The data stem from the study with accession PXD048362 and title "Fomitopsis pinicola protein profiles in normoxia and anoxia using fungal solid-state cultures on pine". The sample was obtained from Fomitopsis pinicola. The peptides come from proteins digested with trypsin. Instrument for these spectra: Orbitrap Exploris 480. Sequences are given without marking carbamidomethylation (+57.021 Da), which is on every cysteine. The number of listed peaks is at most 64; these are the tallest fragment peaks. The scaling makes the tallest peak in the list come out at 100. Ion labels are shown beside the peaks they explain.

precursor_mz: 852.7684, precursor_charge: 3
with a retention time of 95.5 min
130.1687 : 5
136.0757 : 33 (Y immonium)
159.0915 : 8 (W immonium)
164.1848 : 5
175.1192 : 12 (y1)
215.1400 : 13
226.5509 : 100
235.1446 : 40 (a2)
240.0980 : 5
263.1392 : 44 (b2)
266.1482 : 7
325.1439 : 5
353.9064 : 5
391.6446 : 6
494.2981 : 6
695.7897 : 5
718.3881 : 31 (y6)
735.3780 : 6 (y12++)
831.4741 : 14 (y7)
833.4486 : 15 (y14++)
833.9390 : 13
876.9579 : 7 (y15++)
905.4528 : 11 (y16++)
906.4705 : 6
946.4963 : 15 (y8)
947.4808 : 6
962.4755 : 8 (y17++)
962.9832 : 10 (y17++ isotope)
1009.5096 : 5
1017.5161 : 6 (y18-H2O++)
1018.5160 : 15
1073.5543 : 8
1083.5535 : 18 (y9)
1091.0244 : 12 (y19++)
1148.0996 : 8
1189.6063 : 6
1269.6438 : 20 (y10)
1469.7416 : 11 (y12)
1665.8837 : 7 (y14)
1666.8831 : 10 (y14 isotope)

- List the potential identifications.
  VYIEQNGSPVSIWHDIPLFADR - confident

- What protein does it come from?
  Inorganic pyrophosphatase (FOMPIDRAFT_90256, S8FTS9, Fomitopsis schrenkii), residues 20 to 41.

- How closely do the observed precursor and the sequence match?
  The theoretical value, m/z 852.7676, yields a relative error of +1.0 ppm.

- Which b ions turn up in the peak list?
  b2.